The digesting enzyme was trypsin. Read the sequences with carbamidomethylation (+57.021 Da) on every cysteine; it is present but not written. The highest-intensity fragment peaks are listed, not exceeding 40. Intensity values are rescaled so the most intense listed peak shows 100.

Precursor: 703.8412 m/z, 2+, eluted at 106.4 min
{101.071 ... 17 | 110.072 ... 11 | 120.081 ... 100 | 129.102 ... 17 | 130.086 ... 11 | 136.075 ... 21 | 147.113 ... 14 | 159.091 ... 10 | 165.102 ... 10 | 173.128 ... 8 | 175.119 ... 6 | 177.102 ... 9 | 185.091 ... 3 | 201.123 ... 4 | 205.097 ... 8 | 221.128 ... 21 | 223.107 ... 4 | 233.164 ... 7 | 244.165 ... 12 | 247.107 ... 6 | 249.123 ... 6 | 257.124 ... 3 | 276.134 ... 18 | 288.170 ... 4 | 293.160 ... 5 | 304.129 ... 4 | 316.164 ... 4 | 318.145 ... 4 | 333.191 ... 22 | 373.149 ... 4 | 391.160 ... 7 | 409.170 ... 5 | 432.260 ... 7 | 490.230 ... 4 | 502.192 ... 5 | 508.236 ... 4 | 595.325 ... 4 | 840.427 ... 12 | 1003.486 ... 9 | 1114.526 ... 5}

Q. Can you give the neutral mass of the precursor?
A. Computed: 1405.668 Da. Method: (m/z − 1.00728) × 2.

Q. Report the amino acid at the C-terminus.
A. K = lysine.

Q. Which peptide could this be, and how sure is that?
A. AGFQYSGTYVWK (confidence 99%)

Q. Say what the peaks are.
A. {"y1+": 147.113, "y2+": 333.191, "y3+": 432.260, "y4+": 595.325, "y7+": 840.427, "y8+": 1003.486, "b3+": 276.134, "y1-H2O+": 129.102, "y1-NH3+": 130.086, "y2-NH3+": 316.164, "y9-NH3+": 1114.526, "a2+": 101.071, "GF-CO internal": 177.102, "GF internal": 205.097, "YSGT internal": 409.170, "imm F": 120.081, "imm Y": 136.075, "imm W": 159.091}